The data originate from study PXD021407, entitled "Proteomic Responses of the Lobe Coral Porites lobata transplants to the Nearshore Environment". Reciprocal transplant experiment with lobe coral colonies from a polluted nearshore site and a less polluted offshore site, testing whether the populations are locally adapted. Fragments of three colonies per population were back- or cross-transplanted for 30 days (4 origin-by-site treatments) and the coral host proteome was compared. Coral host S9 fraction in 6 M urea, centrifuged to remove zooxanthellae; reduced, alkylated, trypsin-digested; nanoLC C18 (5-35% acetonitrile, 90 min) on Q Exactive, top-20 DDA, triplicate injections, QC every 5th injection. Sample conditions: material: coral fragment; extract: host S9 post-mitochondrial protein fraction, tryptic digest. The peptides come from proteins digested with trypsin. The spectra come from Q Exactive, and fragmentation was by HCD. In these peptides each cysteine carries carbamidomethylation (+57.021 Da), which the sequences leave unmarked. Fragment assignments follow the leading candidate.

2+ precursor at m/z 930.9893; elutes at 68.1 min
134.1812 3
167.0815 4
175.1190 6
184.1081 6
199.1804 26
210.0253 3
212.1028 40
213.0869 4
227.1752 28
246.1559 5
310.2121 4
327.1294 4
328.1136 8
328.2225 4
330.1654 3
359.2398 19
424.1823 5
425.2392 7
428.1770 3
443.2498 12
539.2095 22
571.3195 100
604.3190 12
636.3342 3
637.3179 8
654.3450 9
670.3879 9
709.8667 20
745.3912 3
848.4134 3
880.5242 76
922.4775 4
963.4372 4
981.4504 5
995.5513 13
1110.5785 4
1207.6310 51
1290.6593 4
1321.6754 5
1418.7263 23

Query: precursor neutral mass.
Neutral mass: 1859.964 Da; formula: (m/z − 1.00728) × 2.

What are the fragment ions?
175.1190 y1, 246.1559 y2, 359.2398 y3, 571.3195 y5, 670.3879 y6, 880.5242 y8, 995.5513 y9, 1110.5785 y10, 1207.6310 y11, 604.3190 y11++, 1321.6754 y12, 1418.7263 y13, 709.8667 y13++, 227.1752 b2, 328.2225 b3, 443.2498 b4, 654.3450 b6, 981.4504 b9, 1290.6593 b12, 310.2121 b3-H2O, 425.2392 b4-H2O, 636.3342 b6-H2O, 637.3179 b6-NH3, 848.4134 b8-H2O, 963.4372 b9-H2O, 199.1804 a2, 922.4775 precursor-NH3++, 184.1081 PN-CO internal, 212.1028 PN internal, 213.0869 DP internal, 327.1294 DPN internal, 328.1136 PDD internal, 330.1654 LTD internal, 424.1823 DPNP internal, 428.1770 TDPN internal, 539.2095 PNPDD internal

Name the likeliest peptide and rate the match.
LLTDPNPDDPLVPDIAR
Conf.: firm, 99%

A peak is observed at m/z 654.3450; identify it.
m/z 654.3450 is due to b6, that is, the first 6 residues (LLTDPN), charge 1+.

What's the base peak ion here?
Peak m/z 571.3195 -> y5: the last 5 residues (PDIAR), charge 1+.

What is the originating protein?
UBC core domain-containing protein (PLOB_00025400, A0ABN8MV54), residues 109 to 125.